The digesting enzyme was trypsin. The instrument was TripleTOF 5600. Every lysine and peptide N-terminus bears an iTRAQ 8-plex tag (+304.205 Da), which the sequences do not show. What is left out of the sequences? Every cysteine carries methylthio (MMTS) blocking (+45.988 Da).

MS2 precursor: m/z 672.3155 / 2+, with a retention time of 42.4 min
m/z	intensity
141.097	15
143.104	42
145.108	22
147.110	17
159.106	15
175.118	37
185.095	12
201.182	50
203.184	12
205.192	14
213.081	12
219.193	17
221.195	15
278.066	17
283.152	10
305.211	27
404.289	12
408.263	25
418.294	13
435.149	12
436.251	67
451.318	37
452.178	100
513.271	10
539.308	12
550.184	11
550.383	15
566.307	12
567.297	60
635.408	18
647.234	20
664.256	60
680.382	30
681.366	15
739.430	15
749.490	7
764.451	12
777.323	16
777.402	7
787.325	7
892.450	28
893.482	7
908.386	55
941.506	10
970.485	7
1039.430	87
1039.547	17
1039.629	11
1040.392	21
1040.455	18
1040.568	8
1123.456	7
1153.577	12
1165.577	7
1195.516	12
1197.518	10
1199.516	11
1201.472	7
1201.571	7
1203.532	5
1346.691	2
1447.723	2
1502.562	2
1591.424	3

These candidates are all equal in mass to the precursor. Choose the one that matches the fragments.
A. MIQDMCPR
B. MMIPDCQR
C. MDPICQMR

Answer: B (MMIPDCQR). Ion matches (b and y): 3 for A, 9 for B and 3 for C.

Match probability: 98%
Peak annotations: y3 = 452.178, b1 = 436.251, y5 = 664.256, b2 = 567.297, y7 = 908.386, y1 = 175.118, b3 = 680.382, b5 = 892.450, whole tag = 305.211, a1 = 408.263, y5-NH3 = 647.234, int CQ = 278.066, y6 = 777.323, a2 = 539.308, y3-NH3 = 435.149, y4-NH3 = 550.184